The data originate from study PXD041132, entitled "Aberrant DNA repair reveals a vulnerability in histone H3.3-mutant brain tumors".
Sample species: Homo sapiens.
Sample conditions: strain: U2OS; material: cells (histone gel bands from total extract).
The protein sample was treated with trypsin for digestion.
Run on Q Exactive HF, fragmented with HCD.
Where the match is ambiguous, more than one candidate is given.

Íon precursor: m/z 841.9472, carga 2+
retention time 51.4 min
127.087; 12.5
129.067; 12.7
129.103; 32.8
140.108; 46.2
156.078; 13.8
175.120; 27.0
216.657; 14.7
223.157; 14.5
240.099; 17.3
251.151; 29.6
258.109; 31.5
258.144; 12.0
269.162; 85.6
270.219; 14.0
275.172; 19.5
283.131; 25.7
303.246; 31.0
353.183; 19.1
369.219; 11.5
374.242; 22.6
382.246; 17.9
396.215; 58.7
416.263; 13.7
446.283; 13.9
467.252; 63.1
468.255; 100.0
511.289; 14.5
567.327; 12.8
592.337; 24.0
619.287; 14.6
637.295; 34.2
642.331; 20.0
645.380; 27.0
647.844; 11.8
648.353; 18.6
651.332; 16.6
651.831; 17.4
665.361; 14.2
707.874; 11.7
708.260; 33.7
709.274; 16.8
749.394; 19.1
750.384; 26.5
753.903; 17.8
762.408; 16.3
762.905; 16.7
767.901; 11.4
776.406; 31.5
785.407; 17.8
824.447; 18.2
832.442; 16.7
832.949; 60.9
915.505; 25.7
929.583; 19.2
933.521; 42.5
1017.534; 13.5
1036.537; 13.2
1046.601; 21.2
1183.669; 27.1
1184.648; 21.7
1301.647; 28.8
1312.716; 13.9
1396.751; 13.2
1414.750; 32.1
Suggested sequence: EQLEHIK[Propionyl]THELHL (good, 90%)
PTMs: propionylation on K7
Monoisotopic mass: 1681.8788 Da
Error: +0.6 ppm
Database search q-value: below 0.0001
Source protein: Tyrosine-protein kinase CSK (CSK, P41240)
Order not fixed by the main ion series: E1-Q2
Peak assignments: 240.099 [b2-H2O], 251.151 [y2-H2O], 258.109 [b2], 269.162 [y2], 353.183 [b3-H2O], 382.246 [y3], 511.289 [y4], 592.337 [y9^2], 619.287 [b5-H2O], 637.295 [b5], 642.331 [b10-H2O^2], 647.844 [y10-H2O^2], 648.353 [y5], 651.332 [b10^2], 651.831 [b10^2 iso1], 707.874 [b11^2], 749.394 [y6], 750.384 [b6], 767.901 [b12-NH3^2], 776.406 [b12^2], 832.949 [precursor-H2O^2], 915.505 [y7-H2O], 933.521 [y7], 1017.534 [b8-H2O], 1046.601 [y8], 1183.669 [y9], 1301.647 [b10], 1312.716 [y10], 1396.751 [b11-H2O], 1414.750 [b11]